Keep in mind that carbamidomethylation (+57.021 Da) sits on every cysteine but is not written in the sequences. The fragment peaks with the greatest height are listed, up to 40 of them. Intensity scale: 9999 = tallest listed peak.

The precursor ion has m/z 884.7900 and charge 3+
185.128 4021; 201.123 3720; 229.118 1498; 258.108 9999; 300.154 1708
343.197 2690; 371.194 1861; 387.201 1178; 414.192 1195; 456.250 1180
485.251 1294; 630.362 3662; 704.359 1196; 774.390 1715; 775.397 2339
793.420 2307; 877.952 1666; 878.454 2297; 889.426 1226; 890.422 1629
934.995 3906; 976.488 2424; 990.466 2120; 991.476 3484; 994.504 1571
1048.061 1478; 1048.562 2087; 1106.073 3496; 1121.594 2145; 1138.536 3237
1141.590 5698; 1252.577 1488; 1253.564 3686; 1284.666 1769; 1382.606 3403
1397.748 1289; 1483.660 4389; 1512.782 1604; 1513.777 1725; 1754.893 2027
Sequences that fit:
  AADLADN(+0.98)LIEIDLYKAEYPSWIK	75%
Neutral mass: 2651.348 Da
Labelled peaks: internal LA (185.13), internal DL-CO (201.12), internal DL (229.12), b3 (258.11), internal ADL (300.15), a4 (343.20), b4 (371.19), internal SWI (387.20), y5 (630.36), y6 (793.42), y14++ (877.95), y14++ isotope (878.45), y8-NH3 (976.49), y17++ (1048.56), y18++ (1106.07), y9 (1121.59), y19++ (1141.59), y10 (1284.67), y11 (1397.75), y12 (1512.78), y12 isotope (1513.78), y14 (1754.89)

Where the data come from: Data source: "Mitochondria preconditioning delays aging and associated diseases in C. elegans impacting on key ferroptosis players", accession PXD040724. The sample originates from Caenorhabditis elegans. Sample details: material: whole worms; extract: tryptic digest of worm lysate. The enzyme used for digestion was trypsin. Data were collected on Q Exactive.